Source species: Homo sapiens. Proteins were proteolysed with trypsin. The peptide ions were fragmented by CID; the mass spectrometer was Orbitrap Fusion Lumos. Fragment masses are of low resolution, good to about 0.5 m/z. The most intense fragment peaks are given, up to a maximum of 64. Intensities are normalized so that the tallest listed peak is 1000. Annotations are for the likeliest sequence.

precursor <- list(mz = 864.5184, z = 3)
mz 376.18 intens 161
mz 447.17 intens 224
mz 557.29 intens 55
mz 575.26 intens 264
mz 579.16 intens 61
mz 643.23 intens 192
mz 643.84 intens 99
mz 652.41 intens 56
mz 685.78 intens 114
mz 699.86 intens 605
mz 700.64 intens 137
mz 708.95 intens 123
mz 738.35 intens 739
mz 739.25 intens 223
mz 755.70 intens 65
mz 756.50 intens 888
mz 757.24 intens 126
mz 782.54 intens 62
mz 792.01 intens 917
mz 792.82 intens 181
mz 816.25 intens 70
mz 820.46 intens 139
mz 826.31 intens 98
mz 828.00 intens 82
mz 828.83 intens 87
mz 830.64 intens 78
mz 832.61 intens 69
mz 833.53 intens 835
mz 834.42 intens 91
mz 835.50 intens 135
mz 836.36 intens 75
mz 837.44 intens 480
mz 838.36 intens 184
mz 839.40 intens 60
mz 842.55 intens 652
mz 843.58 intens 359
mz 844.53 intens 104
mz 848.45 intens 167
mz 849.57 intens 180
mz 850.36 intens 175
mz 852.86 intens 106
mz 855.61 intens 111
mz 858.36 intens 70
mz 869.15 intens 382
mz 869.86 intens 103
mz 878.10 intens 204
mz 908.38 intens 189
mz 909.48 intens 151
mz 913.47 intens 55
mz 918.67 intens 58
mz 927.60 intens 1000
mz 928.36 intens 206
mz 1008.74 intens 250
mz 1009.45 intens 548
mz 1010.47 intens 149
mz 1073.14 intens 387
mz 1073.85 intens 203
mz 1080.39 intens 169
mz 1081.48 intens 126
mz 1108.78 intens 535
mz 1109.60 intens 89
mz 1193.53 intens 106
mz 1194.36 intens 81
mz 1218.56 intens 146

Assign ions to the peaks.
927.60: b13 2+; 792.01: b10 2+; 756.50: b9 2+; 833.53: b11-H2O 2+; 738.35: y4; 842.55: b11 2+; 699.86: b8 2+; 1009.45: y7; 1108.78: b16 2+; 837.44: y5; 1073.14: b15 2+; 869.15: b12-H2O 2+; 575.26: y3; 447.17: y2; 739.25: y4 iso1; 878.10: b12 2+; 643.23: b7 2+; 908.38: y6; 838.36: y5 iso1; 1080.39: y8; 376.18: y1; 1010.47: y7 iso1; 1081.48: y8 iso1; 708.95: y11-H2O 2+; 1193.53: y9; 1194.36: y9 iso1; 858.36: precursor-H2O 3+; 782.54: y12 2+; 579.16: b6 2+; 918.67: b13-H2O 2+; 557.29: y3-H2O

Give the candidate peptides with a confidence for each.
(tmt)-QLK(tmt)EAEQILATAVYQAK(tmt)
Estimated confidence: 99%

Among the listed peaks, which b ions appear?
b6, b7, b8, b9, b10, b11, b12, b13, b15 and b16.

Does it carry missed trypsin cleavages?
Number missed: 1, directly after K3.

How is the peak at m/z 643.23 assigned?
Ion b7 2+ is the peak at m/z 643.23: the first 7 residues (QLKEAEQ), charge 2+.

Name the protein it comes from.
Mediator of RNA polymerase II transcription subunit 4 (MED4, Q9NPJ6), residues 113 to 129.